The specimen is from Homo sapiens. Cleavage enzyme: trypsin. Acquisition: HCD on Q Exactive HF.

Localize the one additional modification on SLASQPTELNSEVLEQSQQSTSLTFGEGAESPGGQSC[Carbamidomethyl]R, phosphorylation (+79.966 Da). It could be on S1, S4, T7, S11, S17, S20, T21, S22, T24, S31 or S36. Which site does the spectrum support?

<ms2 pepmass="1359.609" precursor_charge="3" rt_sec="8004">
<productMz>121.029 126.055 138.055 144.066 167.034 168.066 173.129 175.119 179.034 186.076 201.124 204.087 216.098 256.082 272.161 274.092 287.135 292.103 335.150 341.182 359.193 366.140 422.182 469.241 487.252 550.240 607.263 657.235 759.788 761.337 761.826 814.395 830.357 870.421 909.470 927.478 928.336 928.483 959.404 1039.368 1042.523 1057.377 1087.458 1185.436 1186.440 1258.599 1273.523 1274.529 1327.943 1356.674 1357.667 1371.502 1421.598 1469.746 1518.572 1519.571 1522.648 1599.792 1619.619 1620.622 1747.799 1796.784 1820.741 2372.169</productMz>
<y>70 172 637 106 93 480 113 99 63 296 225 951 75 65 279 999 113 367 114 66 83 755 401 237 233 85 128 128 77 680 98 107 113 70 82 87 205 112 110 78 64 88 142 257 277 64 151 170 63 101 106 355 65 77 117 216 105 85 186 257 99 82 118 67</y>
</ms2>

S31 is the modified position, so the peptide reads SLASQPTELNSEVLEQSQQSTSLTFGEGAES[Phospho]PGGQSC[Carbamidomethyl]R. The ion evidence from y3+ at 422.182, y4+ at 550.240 and y5+ at 607.263 matches a modified S31 and not a modification on S36. y8+ at 928.336, y11+ at 1185.436 and y13+ at 1371.502 can be matched with the modification on S31, but not with it on T24. Agreement with y8+ at 928.336, y11+ at 1185.436 and y13+ at 1371.502 is found for S31 but not for S22.

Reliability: near certain
Identified fragments: 175.12 = y1+, 335.15 = y2+, 422.18 = y3+, 550.24 = y4+, 607.26 = y5+, 761.34 = y7+, 928.34 = y8+, 1057.38 = y9+, 1185.44 = y11+, 1371.50 = y13+, 1518.57 = y14+, 759.79 = y14++, 1619.62 = y15+, 201.12 = b2+, 272.16 = b3+, 359.19 = b4+, 487.25 = b5+, 814.40 = b8+, 927.48 = b9+, 1356.67 = b13+, 1469.75 = b14+, 830.36 = y8-H3PO4+, 959.40 = y9-H3PO4+, 1039.37 = y9-H2O+, 1087.46 = y11-H3PO4+, 1273.52 = y13-H3PO4+, 341.18 = b4-H2O+, 469.24 = b5-H2O+, 909.47 = b9-H2O+, 173.13 = a2+, 216.10 = internal-SQ, 287.14 = internal-ASQ, 1186.44 = y11+ M+1, 1274.53 = y13-H3PO4+ M+1, 1357.67 = b13+ M+1, 1620.62 = y15+ M+1